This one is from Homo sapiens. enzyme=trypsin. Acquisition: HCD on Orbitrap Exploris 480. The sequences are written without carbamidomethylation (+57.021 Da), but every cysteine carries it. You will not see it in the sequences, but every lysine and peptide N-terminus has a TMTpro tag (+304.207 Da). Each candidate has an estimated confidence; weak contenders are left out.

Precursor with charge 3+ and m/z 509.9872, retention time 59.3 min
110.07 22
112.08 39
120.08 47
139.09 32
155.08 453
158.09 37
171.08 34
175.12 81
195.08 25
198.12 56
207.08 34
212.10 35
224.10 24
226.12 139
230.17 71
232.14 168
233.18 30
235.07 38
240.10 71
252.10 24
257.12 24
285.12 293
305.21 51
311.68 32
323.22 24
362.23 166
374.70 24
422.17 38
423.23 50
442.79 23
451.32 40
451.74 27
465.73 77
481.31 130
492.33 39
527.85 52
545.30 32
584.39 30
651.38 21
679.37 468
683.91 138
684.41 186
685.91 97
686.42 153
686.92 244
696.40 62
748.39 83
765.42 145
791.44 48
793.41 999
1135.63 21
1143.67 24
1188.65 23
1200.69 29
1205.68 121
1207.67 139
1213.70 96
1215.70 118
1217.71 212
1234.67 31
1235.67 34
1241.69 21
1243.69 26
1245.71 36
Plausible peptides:
1. KFVALEGR (90%)
Chemical formula: C58[13C]14H120N14[15N]4O17 | Theoretical neutral mass: 1526.9430 Da | Share of listed intensity explained: 10% | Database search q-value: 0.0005 | Taxon: Homo sapiens | Measured neutral mass: 1526.940 Da | Order not shown by the fragments: none
Peaks accounted for: {"Imm-F": 120.08, "y1-NH3": 158.09, "y1": 175.12, "y2": 232.14, "whole tag": 305.21, "b2^2": 442.79, "b3^2": 492.33, "b4^2": 527.85, "y5": 545.30, "b5^2": 584.39, "y7": 791.44}